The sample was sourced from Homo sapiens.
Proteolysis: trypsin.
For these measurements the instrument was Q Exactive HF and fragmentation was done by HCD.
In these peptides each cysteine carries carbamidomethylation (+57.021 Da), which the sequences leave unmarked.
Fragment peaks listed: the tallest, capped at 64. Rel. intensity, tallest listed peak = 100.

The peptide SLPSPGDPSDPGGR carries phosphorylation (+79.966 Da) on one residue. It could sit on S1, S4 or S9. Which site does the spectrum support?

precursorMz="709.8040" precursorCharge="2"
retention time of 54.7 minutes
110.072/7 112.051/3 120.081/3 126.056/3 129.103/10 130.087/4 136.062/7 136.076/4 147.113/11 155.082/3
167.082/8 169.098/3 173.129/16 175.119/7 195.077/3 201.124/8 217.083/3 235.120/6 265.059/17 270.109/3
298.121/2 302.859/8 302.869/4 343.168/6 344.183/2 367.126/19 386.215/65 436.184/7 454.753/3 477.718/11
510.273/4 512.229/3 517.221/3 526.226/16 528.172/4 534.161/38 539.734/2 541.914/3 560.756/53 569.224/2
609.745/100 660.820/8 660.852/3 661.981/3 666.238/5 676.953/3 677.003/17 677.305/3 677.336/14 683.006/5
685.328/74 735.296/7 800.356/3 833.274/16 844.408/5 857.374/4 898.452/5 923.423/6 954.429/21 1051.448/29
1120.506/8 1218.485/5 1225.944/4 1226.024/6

Supporting ion data: b2 at 201.124, y12(2+) at 609.745 and y12 at 1218.485. Fit: S4, not S1. Fits S4, not S9: y10(2+) at 477.718, y7 at 685.328 and y10 at 954.429. S4 is the site: SLPS(ph)PGDPSDPGGR.

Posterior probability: 99%
Assigned peaks: 155.082 -> int PG | 173.129 -> a2 | 175.119 -> y1 | 201.124 -> b2 | 265.059 -> int PS(ph) | 270.109 -> int PGD | 343.168 -> y7(2+) | 386.215 -> y4 | 477.718 -> y10(2+) | 512.229 -> y11-H3PO4(2+) | 534.161 -> int PS(ph)PGD | 560.756 -> y12-H3PO4(2+) | 569.224 -> int PGDPSD | 609.745 -> y12(2+) | 660.820 -> precursor-H3PO4(2+) | 685.328 -> y7 | 800.356 -> y8 | 857.374 -> y9 | 954.429 -> y10 | 1120.506 -> y12-H3PO4 | 1218.485 -> y12